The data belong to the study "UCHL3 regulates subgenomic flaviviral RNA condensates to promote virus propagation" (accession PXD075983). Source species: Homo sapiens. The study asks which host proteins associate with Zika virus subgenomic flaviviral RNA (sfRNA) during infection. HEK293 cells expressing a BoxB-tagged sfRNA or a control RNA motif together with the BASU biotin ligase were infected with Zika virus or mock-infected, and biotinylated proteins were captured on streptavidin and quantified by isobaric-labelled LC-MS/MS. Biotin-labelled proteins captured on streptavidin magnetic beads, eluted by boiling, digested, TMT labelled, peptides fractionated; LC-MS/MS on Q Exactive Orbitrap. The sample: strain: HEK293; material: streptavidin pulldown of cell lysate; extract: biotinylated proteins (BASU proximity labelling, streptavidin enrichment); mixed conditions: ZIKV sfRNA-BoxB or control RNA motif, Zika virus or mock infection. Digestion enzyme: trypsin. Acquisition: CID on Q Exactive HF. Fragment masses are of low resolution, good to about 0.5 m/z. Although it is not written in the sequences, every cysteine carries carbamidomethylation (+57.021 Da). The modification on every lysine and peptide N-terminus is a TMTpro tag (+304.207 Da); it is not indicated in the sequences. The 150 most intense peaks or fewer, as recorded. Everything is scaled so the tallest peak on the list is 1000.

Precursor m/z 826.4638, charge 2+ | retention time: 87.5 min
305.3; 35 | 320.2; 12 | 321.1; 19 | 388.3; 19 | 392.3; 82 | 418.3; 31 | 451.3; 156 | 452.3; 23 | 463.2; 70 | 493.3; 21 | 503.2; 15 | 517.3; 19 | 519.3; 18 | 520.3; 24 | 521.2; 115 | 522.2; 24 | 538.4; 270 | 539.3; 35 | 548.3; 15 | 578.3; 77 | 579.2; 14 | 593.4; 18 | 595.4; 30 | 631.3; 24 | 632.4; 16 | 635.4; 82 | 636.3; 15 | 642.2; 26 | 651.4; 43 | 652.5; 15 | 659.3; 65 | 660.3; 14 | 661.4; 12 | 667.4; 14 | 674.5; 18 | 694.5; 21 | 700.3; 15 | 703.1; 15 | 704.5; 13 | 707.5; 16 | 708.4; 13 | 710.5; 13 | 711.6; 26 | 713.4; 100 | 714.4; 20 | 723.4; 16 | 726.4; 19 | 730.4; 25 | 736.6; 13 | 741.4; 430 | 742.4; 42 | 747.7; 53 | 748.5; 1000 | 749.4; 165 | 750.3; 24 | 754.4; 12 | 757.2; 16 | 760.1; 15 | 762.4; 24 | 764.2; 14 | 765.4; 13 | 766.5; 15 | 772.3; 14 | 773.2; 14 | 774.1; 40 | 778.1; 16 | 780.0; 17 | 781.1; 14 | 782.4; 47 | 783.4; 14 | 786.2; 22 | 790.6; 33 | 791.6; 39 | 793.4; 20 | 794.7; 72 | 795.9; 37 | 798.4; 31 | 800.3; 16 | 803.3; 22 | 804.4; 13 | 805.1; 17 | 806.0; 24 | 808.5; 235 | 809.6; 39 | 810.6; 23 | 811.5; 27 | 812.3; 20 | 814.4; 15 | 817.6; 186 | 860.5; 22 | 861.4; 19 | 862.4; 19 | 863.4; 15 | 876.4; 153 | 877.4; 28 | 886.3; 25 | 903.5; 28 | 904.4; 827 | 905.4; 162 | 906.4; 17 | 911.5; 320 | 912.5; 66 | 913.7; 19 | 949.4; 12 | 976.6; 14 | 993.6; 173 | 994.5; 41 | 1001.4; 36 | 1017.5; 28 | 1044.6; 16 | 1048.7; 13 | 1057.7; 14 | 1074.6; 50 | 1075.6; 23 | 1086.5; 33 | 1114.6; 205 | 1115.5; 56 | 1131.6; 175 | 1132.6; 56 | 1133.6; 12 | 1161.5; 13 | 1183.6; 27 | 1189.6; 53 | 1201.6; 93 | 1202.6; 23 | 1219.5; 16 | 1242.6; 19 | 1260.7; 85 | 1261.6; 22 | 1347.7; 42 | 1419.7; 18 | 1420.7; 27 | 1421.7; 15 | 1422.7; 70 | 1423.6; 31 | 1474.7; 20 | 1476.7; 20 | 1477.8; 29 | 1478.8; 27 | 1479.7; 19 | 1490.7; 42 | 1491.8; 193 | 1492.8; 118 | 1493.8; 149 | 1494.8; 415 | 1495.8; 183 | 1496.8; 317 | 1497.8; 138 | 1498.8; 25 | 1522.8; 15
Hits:
#1 SEGYYPISK (99%)
Elemental formula: C64[13C]14H120N12[15N]4O22
Mass error: +1.0 ppm
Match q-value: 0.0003
Organism: Homo sapiens
Residues the ladder does not order: none
Fragment annotation: 451.3 = y1, 538.4 = y2, 651.4 = y3, 748.5 = y4, 911.5 = y5, 1074.6 = y6, 1131.6 = y7, 1260.7 = y8, 392.3 = b1, 521.2 = b2, 578.3 = b3, 741.4 = b4, 904.4 = b5, 1001.4 = b6, 1114.6 = b7, 1201.6 = b8, 520.3 = y2-H2O, 730.4 = y4-H2O, 886.3 = b5-H2O, 1183.6 = b8-H2O, 493.3 = a2, 713.4 = a4, 876.4 = a5, 817.6 = p-H2O(2+), 452.3 = y1+i, 522.2 = b2+i, 539.3 = y2+i, 579.2 = b3+i, 652.5 = y3+i, 742.4 = b4+i, 749.4 = y4+i, 905.4 = b5+i, 912.5 = y5+i, 1075.6 = y6+i, 1115.5 = b7+i, 1132.6 = y7+i, 1202.6 = b8+i, 1261.6 = y8+i